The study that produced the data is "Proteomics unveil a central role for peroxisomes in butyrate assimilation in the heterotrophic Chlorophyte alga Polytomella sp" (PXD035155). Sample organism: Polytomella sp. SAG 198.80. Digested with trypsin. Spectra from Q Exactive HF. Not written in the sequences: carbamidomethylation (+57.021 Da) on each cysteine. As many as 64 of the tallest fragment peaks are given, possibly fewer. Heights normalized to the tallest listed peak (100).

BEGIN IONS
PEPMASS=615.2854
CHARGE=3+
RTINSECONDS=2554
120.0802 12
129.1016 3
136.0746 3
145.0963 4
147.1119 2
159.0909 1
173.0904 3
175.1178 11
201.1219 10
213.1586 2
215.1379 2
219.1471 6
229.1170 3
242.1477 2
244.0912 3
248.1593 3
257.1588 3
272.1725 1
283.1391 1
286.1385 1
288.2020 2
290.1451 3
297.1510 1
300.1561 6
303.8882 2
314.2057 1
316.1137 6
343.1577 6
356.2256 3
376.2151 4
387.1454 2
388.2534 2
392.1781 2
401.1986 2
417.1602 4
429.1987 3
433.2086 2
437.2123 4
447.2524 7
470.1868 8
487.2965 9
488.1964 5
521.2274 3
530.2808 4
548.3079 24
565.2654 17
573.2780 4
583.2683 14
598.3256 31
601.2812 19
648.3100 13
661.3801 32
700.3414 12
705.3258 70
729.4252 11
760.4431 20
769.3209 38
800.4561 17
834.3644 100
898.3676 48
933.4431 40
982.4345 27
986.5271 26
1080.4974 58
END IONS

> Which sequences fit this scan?
TAEDALVFVEGM[Oxidation]QFDR
ID confidence: 99%

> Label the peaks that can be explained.
120.0802 = F immonium, 145.0963 = a2, 173.0904 = b2, 175.1178 = y1, 283.1391 = y4^2, 286.1385 = internal VEG, 290.1451 = y2, 300.1561 = internal DAL, 316.1137 = internal AED, 417.1602 = b4, 429.1987 = internal EDAL, 433.2086 = internal FVEG, 437.2123 = y3, 470.1868 = b5-H2O, 488.1964 = b5, 565.2654 = y4, 583.2683 = b6-H2O, 601.2812 = b6, 648.3100 = y5-CH4SO, 700.3414 = b7, 705.3258 = y6-CH4SO, 769.3209 = y6, 834.3644 = y7-CH4SO, 898.3676 = y7, 933.4431 = y8-CH4SO
Another precursor seems to contribute: DIYEKFDAVVLTAGATK [z=3] - 147.1119 = y1, 229.1170 = b2, 248.1593 = y2, 376.2151 = y4, 392.1781 = b3, 447.2524 = y5, 661.3801 = y7